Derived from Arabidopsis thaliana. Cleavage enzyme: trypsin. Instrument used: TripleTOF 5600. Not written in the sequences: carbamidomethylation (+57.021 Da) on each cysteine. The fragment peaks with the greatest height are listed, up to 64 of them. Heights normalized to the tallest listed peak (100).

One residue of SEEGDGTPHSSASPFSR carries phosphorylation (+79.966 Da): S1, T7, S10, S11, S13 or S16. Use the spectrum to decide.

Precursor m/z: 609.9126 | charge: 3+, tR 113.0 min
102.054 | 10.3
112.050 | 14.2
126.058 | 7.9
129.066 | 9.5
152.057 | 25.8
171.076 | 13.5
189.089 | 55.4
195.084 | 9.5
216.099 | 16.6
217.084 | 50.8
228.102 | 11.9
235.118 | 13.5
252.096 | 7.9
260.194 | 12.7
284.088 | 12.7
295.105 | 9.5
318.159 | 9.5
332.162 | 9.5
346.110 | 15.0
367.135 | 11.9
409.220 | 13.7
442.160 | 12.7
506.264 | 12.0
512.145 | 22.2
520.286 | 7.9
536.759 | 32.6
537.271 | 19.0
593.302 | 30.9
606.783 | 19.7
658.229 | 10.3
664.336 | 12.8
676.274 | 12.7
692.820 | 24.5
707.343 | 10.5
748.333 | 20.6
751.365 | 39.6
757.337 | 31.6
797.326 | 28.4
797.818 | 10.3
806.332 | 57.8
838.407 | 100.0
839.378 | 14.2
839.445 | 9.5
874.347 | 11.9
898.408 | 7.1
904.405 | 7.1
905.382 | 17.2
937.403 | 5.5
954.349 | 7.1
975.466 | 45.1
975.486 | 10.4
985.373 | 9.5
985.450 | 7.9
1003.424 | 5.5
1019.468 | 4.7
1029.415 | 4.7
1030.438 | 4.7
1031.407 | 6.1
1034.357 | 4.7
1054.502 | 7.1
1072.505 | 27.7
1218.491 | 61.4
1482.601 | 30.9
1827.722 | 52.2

The site turns out to be T7: SEEGDGT(ph)PHSSASPFSR. The evidence from y10 2+ at 536.759, y8 at 838.407 and y9 at 975.466 fits T7 and not S10. The modification must be on T7, not on S11, to fit y7 at 751.365, y8 at 838.407 and y9 at 975.466. It is T7, and not S1, that fits b2 at 217.084, y15 2+ at 806.332 and y14 at 1482.601.

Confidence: 0.99
Matched peaks: 102.05 (imm. E), 189.09 (a2), 217.08 (b2), 235.12 (PH internal), 332.16 (SPF internal), 409.22 (y3), 506.26 (y4), 536.76 (y10 2+), 593.30 (y5), 606.78 (y12-H3PO4 2+), 658.23 (b7-H3PO4), 664.34 (y6), 692.82 (y14-H3PO4 2+), 751.37 (y7), 757.34 (y15-H3PO4 2+), 797.33 (y15-H2O 2+), 797.82 (y15-NH3 2+), 806.33 (y15 2+), 838.41 (y8), 975.47 (y9), 1054.50 (y10-H2O), 1072.51 (y10), 1482.60 (y14), 1827.72 (p)